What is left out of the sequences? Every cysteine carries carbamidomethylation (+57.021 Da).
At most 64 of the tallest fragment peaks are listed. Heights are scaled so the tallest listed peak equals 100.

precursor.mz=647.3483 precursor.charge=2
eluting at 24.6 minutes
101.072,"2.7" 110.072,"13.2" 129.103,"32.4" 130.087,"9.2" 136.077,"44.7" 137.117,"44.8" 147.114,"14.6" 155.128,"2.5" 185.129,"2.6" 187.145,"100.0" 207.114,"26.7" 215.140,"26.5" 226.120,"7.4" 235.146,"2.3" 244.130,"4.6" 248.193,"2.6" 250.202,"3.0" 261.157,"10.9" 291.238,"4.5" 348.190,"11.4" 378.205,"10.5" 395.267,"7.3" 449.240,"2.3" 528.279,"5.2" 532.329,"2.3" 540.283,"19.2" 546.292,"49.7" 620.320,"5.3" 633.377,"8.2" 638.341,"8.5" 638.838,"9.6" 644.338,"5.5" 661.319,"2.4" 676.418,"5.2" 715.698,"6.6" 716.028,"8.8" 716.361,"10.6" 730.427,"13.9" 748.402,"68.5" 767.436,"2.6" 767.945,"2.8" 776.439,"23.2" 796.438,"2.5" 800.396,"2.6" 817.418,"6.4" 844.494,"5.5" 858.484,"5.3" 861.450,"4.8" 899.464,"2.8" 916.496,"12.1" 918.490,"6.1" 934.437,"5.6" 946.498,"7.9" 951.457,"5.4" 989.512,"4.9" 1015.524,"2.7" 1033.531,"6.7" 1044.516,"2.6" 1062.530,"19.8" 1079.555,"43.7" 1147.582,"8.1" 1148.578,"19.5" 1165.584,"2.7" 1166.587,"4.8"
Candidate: TIYVRDPTSNK (99%)
Calculated monoisotopic mass: 1292.6725 Da; Error: +7.4 ppm; Intensity explained: 67%; Bond coverage: 9 of 10; Source protein: Tyrosine-protein kinase Lyn (LYN, P07948); Position in protein: 30-40; Organism: Homo sapiens; Order not fixed by the main ion series: T1-I2
Peak identities: a2 187.145 | b6 748.402 | y5 546.292 | immonium Y 136.077 | y9 1079.555 | y1-18 129.103 | b2 215.140 | y9-17 1062.530 | y9^2 540.283 | y1 147.114 | y8 916.496 | y3 348.190 | y2 261.157 | b3 378.205 | p-17^2 638.838 | y1-17 130.087 | p-18^2 638.341 | b5 633.377 | b10 1147.582 | b8 946.498 | b9 1033.531 | y7 817.418 | y5-18 528.279 | y2-17 244.130 | y8-17 899.464 | b9-18 1015.524 | y7-17 800.396 | y6 661.319 | y4 449.240 | IYVR internal 532.329

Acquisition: The specimen is from Homo sapiens. Sample conditions: extract: whole proteome; method: triplex SILAC (light/medium/heavy), basic reversed-phase fractionation, Q Exactive; silac mix: light DMSO, medium lenalidomide 1 uM, heavy lenalidomide 10 uM; fraction: 21. Proteins were proteolysed with trypsin. Method used for fragmentation: HCD.